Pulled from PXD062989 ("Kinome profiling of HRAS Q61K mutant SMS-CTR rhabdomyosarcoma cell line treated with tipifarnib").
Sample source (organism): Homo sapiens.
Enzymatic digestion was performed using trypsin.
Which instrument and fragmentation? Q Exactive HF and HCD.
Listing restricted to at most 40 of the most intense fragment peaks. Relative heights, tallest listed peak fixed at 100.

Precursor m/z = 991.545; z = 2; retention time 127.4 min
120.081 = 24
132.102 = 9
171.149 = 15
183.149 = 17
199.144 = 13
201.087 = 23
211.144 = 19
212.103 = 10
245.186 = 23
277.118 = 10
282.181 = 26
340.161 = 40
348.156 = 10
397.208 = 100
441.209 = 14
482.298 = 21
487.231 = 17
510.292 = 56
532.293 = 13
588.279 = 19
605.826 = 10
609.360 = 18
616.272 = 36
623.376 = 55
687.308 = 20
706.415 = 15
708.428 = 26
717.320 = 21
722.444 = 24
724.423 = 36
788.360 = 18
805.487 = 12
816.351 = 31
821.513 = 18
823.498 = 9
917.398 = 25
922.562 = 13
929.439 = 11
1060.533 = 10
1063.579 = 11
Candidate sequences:
1) VVPLADIITPNQFEAELL, probability 90%
Mods: none
Molecular formula: C92H148N20O28
Calculated monoisotopic mass: 1981.0772 Da
Share of listed intensity explained: 17%
Bonds covered: 6 of 17
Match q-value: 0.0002
Protein: Pyridoxal kinase (PDXK, O00764)
Protein positions: 140-157
Measured neutral mass: 1981.075 Da
Termini: one end was not made by the enzyme
Order not shown by the fragments: P3-I7, P10-E16
Peak identities: 120.081 (Imm-F) | 132.102 (y1) | 171.149 (a2) | 199.144 (b2) | 245.186 (y2) | 708.428 (b7) | 821.513 (b8) | 922.562 (b9) | 1060.533 (y9)